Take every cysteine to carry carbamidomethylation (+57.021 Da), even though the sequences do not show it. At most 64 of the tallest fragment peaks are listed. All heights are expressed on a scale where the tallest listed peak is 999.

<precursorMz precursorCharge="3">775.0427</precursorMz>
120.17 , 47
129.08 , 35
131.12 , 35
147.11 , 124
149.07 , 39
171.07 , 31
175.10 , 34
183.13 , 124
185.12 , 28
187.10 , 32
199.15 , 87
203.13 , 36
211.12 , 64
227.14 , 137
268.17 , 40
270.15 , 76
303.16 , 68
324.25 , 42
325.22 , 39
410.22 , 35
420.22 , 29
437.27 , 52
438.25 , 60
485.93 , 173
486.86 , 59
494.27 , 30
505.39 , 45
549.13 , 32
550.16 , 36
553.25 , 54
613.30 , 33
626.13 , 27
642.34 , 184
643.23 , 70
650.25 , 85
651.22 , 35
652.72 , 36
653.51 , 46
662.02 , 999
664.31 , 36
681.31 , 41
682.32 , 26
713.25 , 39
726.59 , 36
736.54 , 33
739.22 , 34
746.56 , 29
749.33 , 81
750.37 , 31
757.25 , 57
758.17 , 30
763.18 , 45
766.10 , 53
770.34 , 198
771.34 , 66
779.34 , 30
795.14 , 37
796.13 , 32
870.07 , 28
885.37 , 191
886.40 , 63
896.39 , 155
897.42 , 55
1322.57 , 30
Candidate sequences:
#1 STVPANAEEEAQSLFVTECIK | confident
Modified residues: only the fixed ones; Calculated monoisotopic mass: 2322.1049 Da; Error: +0.6 ppm; Protein's organism: Mus musculus; Stretches of unproven order: S1-E8, E9-A11, Q12-L14, C19-I20
Fragment annotation:
* 147.11 = y1
* 420.22 = y3
* 549.13 = y4
* 650.25 = y5
* 749.33 = y6
* 896.39 = y7
* 770.34 = b8
* 550.16 = b11^2
* 129.08 = y1-18
* 171.07 = b2-18
* 270.15 = b3-18
* 438.25 = b5-18
* 553.25 = b6-17
* 120.17 = immonium F
* 651.22 = y5 13C
* 750.37 = y6 13C
* 771.34 = b8 13C
* 897.42 = y7 13C

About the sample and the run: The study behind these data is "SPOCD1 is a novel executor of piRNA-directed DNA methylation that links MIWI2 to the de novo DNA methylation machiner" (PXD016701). In terms of species, the sample is from Mus musculus. Sample conditions: material: foetal testis; time: embryonic day 16.5; genotype: Spocd1 HA-tagged (Spocd1HA/+); treatment: benzonase; extract: anti-HA immunoprecipitation. The proteins were cleaved with trypsin. The peptide ions were fragmented by HCD; the mass spectrometer was Orbitrap Fusion Lumos. Fragment masses are of low resolution, good to about 0.5 m/z.